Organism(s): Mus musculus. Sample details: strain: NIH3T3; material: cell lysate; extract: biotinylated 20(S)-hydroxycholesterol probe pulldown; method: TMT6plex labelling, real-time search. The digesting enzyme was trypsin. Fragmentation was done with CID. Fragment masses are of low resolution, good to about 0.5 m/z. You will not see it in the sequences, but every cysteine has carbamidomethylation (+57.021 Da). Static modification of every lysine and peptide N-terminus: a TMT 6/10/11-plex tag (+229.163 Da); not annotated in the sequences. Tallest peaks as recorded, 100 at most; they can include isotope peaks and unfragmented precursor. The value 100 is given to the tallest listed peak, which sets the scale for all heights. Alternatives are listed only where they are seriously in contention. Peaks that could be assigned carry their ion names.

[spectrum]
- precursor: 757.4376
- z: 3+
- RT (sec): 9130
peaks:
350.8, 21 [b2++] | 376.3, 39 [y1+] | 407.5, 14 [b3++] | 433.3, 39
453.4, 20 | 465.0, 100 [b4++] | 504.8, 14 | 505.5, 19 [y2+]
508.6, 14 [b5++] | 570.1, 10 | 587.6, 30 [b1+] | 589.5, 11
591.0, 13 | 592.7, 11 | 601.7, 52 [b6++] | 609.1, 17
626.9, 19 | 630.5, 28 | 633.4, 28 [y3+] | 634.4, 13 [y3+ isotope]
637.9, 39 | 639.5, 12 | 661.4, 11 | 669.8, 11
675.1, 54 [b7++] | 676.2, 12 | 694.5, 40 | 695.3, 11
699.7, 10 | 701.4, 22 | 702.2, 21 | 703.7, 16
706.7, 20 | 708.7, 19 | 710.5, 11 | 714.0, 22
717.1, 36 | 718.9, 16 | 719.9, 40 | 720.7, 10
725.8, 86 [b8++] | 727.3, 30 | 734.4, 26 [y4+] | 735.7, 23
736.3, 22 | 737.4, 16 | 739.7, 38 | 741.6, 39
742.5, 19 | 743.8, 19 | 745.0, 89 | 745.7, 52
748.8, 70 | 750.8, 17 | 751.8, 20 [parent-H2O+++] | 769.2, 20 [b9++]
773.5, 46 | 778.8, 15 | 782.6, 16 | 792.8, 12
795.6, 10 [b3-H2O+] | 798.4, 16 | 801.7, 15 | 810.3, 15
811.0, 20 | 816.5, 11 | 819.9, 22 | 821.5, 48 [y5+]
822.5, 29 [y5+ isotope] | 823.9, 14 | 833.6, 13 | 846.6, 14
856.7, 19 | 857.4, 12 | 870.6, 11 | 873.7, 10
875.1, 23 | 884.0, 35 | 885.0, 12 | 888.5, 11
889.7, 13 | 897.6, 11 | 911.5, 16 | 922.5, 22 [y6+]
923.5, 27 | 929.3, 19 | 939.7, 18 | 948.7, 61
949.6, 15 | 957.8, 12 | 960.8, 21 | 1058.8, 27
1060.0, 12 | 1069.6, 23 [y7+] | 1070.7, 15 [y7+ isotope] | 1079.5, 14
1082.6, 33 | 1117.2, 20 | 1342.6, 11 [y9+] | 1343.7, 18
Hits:
  KLLDSWFTSTQEK - 0.99
Modifications: only the fixed ones
Calculated monoisotopic mass: 2269.2927 Da
Precursor error: -0.7 ppm
Intensity explained: 29%
Bond coverage: 12 of 12
Protein: Protein jagunal homolog 1 (Jagn1, Q5XKN4)
Protein positions: 168-180
Protein's organism: Mus musculus
Precursor neutral mass: 2269.291 Da